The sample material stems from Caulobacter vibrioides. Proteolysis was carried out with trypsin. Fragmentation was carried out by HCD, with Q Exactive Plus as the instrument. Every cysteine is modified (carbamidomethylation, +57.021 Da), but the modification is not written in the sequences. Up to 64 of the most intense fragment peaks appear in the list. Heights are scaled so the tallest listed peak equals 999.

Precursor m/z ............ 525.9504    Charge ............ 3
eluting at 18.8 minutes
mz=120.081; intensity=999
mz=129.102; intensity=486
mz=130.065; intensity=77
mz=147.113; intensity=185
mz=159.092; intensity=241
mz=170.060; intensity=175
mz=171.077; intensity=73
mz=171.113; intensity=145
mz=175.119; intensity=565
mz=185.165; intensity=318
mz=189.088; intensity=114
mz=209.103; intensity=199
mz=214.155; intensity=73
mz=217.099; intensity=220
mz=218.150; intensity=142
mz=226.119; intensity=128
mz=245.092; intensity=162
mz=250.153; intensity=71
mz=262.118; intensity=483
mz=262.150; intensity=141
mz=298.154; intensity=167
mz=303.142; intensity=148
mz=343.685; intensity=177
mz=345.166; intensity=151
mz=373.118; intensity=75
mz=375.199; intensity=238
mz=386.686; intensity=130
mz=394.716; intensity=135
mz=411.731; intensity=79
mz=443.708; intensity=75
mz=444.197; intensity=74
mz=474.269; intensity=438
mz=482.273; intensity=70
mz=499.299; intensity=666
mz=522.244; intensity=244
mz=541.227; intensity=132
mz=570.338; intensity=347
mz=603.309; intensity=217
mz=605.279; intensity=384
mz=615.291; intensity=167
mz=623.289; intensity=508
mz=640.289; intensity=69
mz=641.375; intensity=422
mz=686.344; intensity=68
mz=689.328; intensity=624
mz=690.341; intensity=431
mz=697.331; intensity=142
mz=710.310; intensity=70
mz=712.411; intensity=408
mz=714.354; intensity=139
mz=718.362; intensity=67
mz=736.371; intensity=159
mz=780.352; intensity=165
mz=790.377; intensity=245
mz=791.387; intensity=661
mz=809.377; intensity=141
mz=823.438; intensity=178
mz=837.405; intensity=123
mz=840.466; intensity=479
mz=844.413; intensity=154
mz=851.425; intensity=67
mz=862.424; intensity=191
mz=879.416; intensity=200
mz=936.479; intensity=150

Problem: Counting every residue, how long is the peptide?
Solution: Length: 16 residues.

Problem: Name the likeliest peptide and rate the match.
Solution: AHAGGQTIQAAAPLNR
Certainty: secure

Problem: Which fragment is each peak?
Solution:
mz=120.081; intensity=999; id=unknown
mz=129.102; intensity=486; id=unknown
mz=130.065; intensity=77; id=unknown
mz=147.113; intensity=185; id=unknown
mz=159.092; intensity=241; id=unknown
mz=170.060; intensity=175; id=unknown
mz=171.077; intensity=73; id=unknown
mz=171.113; intensity=145; id=unknown
mz=175.119; intensity=565; id=y1
mz=185.165; intensity=318; id=unknown
mz=189.088; intensity=114; id=unknown
mz=209.103; intensity=199; id=b2
mz=214.155; intensity=73; id=unknown
mz=217.099; intensity=220; id=unknown
mz=218.150; intensity=142; id=unknown
mz=226.119; intensity=128; id=unknown
mz=245.092; intensity=162; id=unknown
mz=250.153; intensity=71; id=y4++
mz=262.118; intensity=483; id=unknown
mz=262.150; intensity=141; id=unknown
mz=298.154; intensity=167; id=unknown
mz=303.142; intensity=148; id=b7-H2O++
mz=343.685; intensity=177; id=unknown
mz=345.166; intensity=151; id=unknown
mz=373.118; intensity=75; id=unknown
mz=375.199; intensity=238; id=unknown
mz=386.686; intensity=130; id=unknown
mz=394.716; intensity=135; id=unknown
mz=411.731; intensity=79; id=unknown
mz=443.708; intensity=75; id=unknown
mz=444.197; intensity=74; id=unknown
mz=474.269; intensity=438; id=unknown
mz=482.273; intensity=70; id=y4-NH3
mz=499.299; intensity=666; id=y4
mz=522.244; intensity=244; id=b6
mz=541.227; intensity=132; id=unknown
mz=570.338; intensity=347; id=y5
mz=603.309; intensity=217; id=unknown
mz=605.279; intensity=384; id=b7-H2O
mz=615.291; intensity=167; id=unknown
mz=623.289; intensity=508; id=b7
mz=640.289; intensity=69; id=unknown
mz=641.375; intensity=422; id=y6
mz=686.344; intensity=68; id=unknown
mz=689.328; intensity=624; id=unknown
mz=690.341; intensity=431; id=unknown
mz=697.331; intensity=142; id=unknown
mz=710.310; intensity=70; id=unknown
mz=712.411; intensity=408; id=y7
mz=714.354; intensity=139; id=unknown
mz=718.362; intensity=67; id=b8-H2O
mz=736.371; intensity=159; id=b8
mz=780.352; intensity=165; id=unknown
mz=790.377; intensity=245; id=unknown
mz=791.387; intensity=661; id=unknown
mz=809.377; intensity=141; id=unknown
mz=823.438; intensity=178; id=y8-NH3
mz=837.405; intensity=123; id=unknown
mz=840.466; intensity=479; id=y8
mz=844.413; intensity=154; id=unknown
mz=851.425; intensity=67; id=unknown
mz=862.424; intensity=191; id=unknown
mz=879.416; intensity=200; id=unknown
mz=936.479; intensity=150; id=unknown

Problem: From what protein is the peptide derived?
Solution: Alpha-glucosidase (CCNA_00831, A0A0H3C6E5), residues 843 to 858.

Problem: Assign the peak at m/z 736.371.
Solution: m/z 736.371 is labelled b8, which refers to the first 8 residues (AHAGGQTI), charge 1+.

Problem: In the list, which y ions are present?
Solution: y1, y4, y5, y6, y7 and y8.